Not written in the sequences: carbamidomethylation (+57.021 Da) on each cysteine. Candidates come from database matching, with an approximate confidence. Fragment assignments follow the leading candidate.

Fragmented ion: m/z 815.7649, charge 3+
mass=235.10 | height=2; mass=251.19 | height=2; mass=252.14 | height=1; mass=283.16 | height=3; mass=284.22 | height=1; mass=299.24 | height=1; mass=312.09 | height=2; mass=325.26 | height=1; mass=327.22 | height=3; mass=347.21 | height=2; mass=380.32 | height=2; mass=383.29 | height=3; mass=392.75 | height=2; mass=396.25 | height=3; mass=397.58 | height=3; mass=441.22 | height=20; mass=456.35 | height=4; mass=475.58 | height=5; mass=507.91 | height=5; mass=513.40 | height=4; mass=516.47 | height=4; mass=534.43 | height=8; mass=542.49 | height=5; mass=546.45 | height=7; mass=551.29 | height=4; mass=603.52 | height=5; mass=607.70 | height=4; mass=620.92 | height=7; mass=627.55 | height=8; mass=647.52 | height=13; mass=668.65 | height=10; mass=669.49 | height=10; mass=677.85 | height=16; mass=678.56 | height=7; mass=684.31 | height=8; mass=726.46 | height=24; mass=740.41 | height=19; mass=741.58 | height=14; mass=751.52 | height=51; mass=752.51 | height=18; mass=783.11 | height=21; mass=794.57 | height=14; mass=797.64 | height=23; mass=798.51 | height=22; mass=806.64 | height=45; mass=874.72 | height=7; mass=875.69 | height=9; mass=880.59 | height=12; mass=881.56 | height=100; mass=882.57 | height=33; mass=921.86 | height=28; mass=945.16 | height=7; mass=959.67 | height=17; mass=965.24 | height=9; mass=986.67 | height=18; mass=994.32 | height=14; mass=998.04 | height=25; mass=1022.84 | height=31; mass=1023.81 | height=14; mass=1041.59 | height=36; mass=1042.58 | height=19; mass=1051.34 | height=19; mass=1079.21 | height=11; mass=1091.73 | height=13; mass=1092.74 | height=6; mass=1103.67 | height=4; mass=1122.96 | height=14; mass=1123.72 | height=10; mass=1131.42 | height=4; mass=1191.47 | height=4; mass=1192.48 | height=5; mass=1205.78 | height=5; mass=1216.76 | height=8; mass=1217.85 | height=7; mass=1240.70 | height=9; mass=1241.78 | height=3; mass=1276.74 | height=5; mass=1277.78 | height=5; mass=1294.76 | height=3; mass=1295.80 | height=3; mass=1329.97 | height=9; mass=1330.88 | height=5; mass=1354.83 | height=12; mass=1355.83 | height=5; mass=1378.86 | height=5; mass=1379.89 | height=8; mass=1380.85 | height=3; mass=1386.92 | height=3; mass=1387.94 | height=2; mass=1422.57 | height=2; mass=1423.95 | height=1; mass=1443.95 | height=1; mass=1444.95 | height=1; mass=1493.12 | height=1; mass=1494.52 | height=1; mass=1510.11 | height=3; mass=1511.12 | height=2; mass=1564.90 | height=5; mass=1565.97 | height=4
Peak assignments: [(534.43, "y4"), (647.52, "y5 +I"), (392.75, "y6²⁺ +H"), (881.56, "y7 +P"), (441.22, "y7²⁺"), (994.32, "y8 +L"), (1091.73, "y9 +P"), (546.45, "y9²⁺"), (1205.78, "y10 +N"), (603.52, "y10²⁺"), (986.67, "y16²⁺"), (1051.34, "y17²⁺ +E"), (1240.70, "b11"), (620.92, "b11²⁺"), (1354.83, "b12 +N"), (677.85, "b12²⁺"), (726.46, "b13²⁺ +P"), (1564.90, "b14 +L"), (783.11, "b14²⁺"), (327.22, "b4-H2O"), (882.57, "y7 13C"), (1092.74, "y9 13C"), (1241.78, "b11 13C"), (1355.83, "b12 13C"), (1565.97, "b14 13C")]
ID: SGSIENPR(+10.01)EFINPLPHISYVR(+10.01) - 99%
Modified residues: a heavy SILAC label on R8 and a heavy SILAC label on R21 | Elemental formula: C97[13C]12H169N23[15N]8O32 | Calculated mass: 2444.2715 Da | Precursor mass error: +0.5 ppm | Backbone bonds with an ion: 9 of 20 | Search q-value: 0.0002 | Protein: Probable malate:quinone oxidoreductase 2 (mqo2, P65424) | Position in protein: 100-120 | Order not shown by the fragments: S1-I4, N6-I11, S18-R21

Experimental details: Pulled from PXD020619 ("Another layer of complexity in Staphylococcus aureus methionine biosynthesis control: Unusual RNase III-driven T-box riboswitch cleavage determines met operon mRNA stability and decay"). Species: Staphylococcus aureus subsp. aureus str. Newman. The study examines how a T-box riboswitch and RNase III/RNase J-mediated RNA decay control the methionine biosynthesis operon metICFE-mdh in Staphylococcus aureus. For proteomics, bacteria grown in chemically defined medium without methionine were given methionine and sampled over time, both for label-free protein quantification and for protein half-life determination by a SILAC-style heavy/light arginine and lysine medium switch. Experimental condition: strain: Newman; material: cells; medium: chemically defined medium without methionine; treatment: methionine addition after methionine deprivation; dose: 10 mM methionine. Digestion enzyme: trypsin. Low-resolution MS/MS; allow 0.5 m/z on fragment masses.